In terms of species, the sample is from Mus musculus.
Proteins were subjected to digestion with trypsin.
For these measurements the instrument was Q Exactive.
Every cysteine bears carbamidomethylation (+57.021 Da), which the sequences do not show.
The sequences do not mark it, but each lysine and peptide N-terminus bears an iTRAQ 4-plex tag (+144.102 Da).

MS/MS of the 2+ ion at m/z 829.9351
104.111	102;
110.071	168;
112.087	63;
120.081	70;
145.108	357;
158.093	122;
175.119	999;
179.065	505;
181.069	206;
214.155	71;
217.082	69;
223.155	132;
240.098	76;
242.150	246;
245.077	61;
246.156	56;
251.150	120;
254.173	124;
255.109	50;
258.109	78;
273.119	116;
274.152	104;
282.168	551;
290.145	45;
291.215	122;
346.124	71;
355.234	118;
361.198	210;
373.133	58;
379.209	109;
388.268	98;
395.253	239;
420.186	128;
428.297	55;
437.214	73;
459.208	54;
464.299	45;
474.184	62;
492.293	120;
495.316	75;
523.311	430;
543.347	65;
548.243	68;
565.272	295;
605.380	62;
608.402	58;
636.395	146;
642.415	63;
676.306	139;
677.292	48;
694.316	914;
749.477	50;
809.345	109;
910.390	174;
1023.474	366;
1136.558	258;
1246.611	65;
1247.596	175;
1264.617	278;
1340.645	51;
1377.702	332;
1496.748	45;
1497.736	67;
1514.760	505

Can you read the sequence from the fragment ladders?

The neutral mass calculated from the precursor m/z 829.9351 and charge 2+ is 1657.856 Da.

Starting from water plus a proton (19.018), the y series reads from the C-terminus:
y1 175.119: +156.101 = R
y2 290.145: +115.026 = D
y3 437.214: +147.069 = F
y4 565.272: +128.058 = Q
y5 694.316: +129.044 = E
y6 809.345: +115.029 = D
y7 910.390: +101.045 = T
y8 1023.474: +113.084 = L/I
y9 1136.558: +113.084 = L/I
y10 1264.617: +128.059 = Q
y11 1377.702: +113.085 = L/I
Final y -> MH+: 281.16 = H with the terminal +144.10

b fragments, read from the N-terminus, starting with one proton (1.007):
b1 282.168: +281.161 = H with the terminal +144.10
b2 395.253: +113.085 = L/I
b3 523.311: +128.058 = Q
b4 636.395: +113.084 = L/I
b5 749.477: +113.082 = L/I

Match = HIQILTDEQFDR, mass (calc.) = 1657.855 Da. Note that the steps do not separate L from I.

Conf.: 0.99
Fragment ions:
m/z 175.119: y1+
m/z 290.145: y2+
m/z 437.214: y3+
m/z 565.272: y4+
m/z 694.316: y5+
m/z 809.345: y6+
m/z 910.390: y7+
m/z 1023.474: y8+
m/z 1136.558: y9+
m/z 1264.617: y10+
m/z 1377.702: y11+
m/z 282.168: b1+
m/z 395.253: b2+
m/z 523.311: b3+
m/z 636.395: b4+
m/z 749.477: b5+
m/z 158.093: y1-NH3+
m/z 273.119: y2-NH3+
m/z 420.186: y3-NH3+
m/z 548.243: y4-NH3+
m/z 676.306: y5-H2O+
m/z 677.292: y5-NH3+
m/z 1246.611: y10-H2O+
m/z 1247.596: y10-NH3+
m/z 254.173: a1+
m/z 495.316: a3+
m/z 608.402: a4+
m/z 214.155: internal-IQ-CO
m/z 217.082: internal-TD
m/z 240.098: internal-EQ-H2O
m/z 242.150: internal-IQ
m/z 245.077: internal-DE
m/z 258.109: internal-EQ
m/z 346.124: internal-TDE
m/z 355.234: internal-IQI
m/z 373.133: internal-DEQ
m/z 459.208: internal-LTDE
m/z 474.184: internal-TDEQ
m/z 110.071: H immonium
m/z 112.087: R-NH3 immonium
m/z 120.081: F immonium
m/z 145.108: cleaved tag